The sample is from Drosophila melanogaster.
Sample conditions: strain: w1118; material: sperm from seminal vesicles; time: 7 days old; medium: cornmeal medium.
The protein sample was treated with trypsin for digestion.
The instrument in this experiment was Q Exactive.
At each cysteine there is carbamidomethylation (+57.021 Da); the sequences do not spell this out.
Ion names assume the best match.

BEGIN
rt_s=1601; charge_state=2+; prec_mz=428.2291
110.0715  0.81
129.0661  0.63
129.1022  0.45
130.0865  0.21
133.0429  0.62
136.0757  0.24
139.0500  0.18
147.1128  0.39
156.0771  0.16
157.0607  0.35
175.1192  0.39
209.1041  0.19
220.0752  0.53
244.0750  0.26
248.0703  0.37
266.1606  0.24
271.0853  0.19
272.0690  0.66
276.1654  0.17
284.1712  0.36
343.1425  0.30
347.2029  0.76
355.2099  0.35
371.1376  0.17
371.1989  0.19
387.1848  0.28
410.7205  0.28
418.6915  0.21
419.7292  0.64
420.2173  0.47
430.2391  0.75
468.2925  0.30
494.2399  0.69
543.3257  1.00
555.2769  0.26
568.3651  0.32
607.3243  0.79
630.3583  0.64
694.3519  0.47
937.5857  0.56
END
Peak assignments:
147.1128 → y1
284.1712 → y2
355.2099 → y3
468.2925 → y4
129.1022 → y1-H2O
130.0865 → y1-NH3
266.1606 → y2-H2O
271.0853 → b2-H2O
272.0690 → b2-NH3
371.1376 → b3-NH3
110.0715 → H immonium
133.0429 → C(cam) immonium
Leading candidate: QCVLAHK (0.99)
Molecular formula: C36H62N12O10S | Monoisotopic mass: 854.4433 Da | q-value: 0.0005 | Measured neutral mass: 854.444 Da | Stretches of unproven order: Q1-V3